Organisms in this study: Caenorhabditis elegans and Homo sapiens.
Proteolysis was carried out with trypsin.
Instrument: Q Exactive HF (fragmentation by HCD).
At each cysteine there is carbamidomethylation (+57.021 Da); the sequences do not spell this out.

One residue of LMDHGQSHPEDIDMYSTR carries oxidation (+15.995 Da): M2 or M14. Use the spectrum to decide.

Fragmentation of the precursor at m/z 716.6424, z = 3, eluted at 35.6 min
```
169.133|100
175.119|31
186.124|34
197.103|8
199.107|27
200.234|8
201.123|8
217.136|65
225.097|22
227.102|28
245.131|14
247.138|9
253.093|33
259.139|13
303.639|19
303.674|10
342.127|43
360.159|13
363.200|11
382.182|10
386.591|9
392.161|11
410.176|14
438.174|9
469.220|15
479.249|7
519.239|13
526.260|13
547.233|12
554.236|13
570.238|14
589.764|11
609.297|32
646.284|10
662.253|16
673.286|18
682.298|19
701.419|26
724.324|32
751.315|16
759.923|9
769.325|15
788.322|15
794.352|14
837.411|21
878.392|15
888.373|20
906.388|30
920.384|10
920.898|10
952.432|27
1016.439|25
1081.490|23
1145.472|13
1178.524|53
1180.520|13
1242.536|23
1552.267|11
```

The evidence from b8 at 906.388, y8 at 1016.439 and y10 at 1242.536 fits M14 and not M2. Modified at M14: LMDHGQSHPEDIDM[+15.9949]YSTR.

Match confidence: firm, 99%
Peak labels: 175.119 = y1; 217.136 = a2; 245.131 = b2; 259.139 = y2-NH3; 342.127 = int(PED); 360.159 = b3; 363.200 = y3; 410.176 = int(HGQS); 438.174 = int(DHGQ); 526.260 = y4; 554.236 = b5; 570.238 = int(PEDID); 609.297 = y5-CH4SO; 673.286 = y5; 682.298 = b6; 724.324 = y6-CH4SO; 751.315 = b7-H2O; 769.325 = b7; 788.322 = y6; 837.411 = y7-CH4SO; 878.392 = a8; 888.373 = b8-H2O; 906.388 = b8; 952.432 = y8-CH4SO; 1016.439 = y8; 1145.472 = y9; 1178.524 = y10-CH4SO; 1242.536 = y10